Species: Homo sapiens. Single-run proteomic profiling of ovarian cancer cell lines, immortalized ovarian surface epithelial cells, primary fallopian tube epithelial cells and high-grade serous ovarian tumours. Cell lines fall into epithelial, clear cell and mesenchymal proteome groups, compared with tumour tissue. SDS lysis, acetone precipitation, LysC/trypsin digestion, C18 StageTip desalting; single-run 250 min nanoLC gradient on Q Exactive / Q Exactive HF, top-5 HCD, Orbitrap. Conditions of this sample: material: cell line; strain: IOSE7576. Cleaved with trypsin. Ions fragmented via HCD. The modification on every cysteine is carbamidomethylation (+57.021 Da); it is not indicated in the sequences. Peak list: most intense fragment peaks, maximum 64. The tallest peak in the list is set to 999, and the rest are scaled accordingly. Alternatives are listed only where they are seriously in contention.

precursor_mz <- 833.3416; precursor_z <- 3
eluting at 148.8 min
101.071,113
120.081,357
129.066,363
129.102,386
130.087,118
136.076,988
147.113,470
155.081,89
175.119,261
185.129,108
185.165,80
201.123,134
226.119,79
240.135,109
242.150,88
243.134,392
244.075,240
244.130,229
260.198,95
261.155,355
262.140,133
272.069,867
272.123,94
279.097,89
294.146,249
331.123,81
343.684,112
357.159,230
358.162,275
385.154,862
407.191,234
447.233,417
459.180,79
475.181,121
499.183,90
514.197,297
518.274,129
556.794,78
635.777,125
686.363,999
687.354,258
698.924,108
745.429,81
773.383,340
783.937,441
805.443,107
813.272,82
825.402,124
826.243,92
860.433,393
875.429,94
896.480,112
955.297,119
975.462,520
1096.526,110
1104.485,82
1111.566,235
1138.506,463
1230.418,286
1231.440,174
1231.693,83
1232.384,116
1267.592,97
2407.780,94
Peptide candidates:
1) (pyro)-QCLEDSDAGASNEYDSSPAAWNK, 99%
Mods: cyclisation to pyroglutamate on the N-terminus | Chemical formula: C103H148N28O43S | Precursor mass error: +2.2 ppm | Backbone bonds with an ion: 13 of 22 | Protein match: ATP-dependent DNA helicase Q1 (RECQL, P46063) | Protein's organism: Homo sapiens | Order not shown by the fragments: Q1-C2, D5-N12, P18-A19
Annotation:
101.071  imm Q
129.066  internal AG
129.102  y_1-H2O
130.087  y_1-NH3
136.076  imm Y
147.113  y_1
240.135  internal PAA
243.134  internal LE
244.075  a_2
244.130  y_2-NH3
261.155  y_2
272.069  b_2
272.123  internal SSP
279.097  internal YD
331.123  internal SNE
343.684  y_6^2
357.159  a_3
358.162  internal LED
385.154  b_3
447.233  y_3
514.197  b_4
518.274  y_4
686.363  y_6
773.383  y_7
813.272  b_7-H2O
860.433  y_8
975.462  y_9
1138.506  y_10
1231.440  b_12